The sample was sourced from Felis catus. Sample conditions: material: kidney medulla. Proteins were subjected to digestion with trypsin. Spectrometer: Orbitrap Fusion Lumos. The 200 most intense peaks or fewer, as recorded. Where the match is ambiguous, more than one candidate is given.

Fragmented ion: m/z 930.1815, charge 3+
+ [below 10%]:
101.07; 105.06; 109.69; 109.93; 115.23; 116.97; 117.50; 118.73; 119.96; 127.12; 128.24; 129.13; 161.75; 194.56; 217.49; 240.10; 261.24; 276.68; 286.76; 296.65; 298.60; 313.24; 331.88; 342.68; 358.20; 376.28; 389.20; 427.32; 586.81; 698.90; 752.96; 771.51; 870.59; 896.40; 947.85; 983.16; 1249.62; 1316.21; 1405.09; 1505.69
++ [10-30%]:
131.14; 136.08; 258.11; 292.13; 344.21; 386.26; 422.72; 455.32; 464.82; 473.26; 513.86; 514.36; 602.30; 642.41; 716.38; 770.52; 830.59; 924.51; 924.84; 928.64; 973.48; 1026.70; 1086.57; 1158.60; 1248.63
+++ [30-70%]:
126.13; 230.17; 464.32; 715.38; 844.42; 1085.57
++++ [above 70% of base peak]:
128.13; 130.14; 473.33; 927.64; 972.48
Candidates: {"[TMT6plex]-NEELEQLYQEQEVPK[TMT6plex]PK[TMT6plex]": "very strong, 99%"}
PTMs: a TMT 6/10/11-plex tag on the N-terminus, a TMT 6/10/11-plex tag on K15 and a TMT 6/10/11-plex tag on K17
Mass error: -1.3 ppm
Share of listed intensity explained: 81%
Cleavages seen: 14 of 16
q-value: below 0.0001
Identified fragments: [(101.07, "imm Q"), (126.13, "reporter"), (127.12, "reporter"), (128.13, "reporter"), (129.13, "reporter"), (130.14, "reporter"), (131.14, "reporter"), (136.08, "imm Y"), (230.17, "cleaved tag"), (240.10, "internal-EQ-H2O"), (258.11, "internal-EQ"), (292.13, "internal-YQ"), (344.21, "b1"), (376.28, "y1"), (455.32, "y2-H2O"), (464.32, "y4^2"), (464.82, "y4^2 isotope"), (473.26, "b2"), (473.33, "y2"), (513.86, "y5^2"), (514.36, "y5^2 isotope"), (602.30, "b3"), (642.41, "y7^2"), (715.38, "b4"), (716.38, "b4 isotope"), (830.59, "y3"), (844.42, "b5"), (924.51, "precursor-NH3^3"), (924.84, "precursor-NH3^3 isotope"), (927.64, "y4"), (928.64, "y4 isotope"), (972.48, "b6"), (973.48, "b6 isotope"), (1026.70, "y5"), (1085.57, "b7"), (1086.57, "b7 isotope"), (1158.60, "b15^2"), (1248.63, "b8")]